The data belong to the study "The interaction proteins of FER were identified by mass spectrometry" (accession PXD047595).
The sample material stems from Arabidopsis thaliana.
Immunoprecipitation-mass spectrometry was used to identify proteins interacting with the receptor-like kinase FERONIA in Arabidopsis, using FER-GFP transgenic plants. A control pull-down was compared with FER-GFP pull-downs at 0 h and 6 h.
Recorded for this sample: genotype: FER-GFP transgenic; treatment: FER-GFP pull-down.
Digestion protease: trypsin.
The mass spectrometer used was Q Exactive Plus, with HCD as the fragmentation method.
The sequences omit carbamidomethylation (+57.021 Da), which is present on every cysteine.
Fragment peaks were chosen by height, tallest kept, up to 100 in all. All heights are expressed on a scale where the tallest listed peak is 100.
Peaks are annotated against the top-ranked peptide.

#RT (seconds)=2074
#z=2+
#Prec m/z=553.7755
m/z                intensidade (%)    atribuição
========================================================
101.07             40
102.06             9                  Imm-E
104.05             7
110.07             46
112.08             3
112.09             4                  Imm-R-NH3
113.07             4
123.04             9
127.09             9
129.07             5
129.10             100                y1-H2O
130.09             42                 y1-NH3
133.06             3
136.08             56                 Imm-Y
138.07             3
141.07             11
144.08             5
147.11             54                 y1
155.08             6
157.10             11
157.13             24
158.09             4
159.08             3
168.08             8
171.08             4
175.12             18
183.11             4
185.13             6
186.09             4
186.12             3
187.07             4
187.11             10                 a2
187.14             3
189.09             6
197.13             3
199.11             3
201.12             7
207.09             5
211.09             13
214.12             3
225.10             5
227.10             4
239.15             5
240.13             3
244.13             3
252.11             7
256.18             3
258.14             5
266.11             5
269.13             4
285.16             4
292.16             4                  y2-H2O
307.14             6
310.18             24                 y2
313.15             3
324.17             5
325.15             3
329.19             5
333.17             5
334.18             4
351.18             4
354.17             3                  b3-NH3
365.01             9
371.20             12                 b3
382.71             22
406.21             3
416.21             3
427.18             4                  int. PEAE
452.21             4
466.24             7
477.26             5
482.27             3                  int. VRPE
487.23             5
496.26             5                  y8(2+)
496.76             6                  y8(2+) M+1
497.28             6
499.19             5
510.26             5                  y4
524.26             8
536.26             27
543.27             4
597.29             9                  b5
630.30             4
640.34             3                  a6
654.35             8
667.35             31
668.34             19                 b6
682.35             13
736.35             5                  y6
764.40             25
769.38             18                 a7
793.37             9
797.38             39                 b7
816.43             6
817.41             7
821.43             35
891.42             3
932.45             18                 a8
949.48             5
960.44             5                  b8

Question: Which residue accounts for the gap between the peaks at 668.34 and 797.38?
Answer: The step is 129.04; glutamate (E) has residue mass 129.04 and matches it.

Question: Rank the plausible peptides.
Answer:
* DVRPEAEYK (prob. 99%)

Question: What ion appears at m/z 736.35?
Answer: That's y6 at m/z 736.35, in other words the last 6 residues (PEAEYK), charge 1+.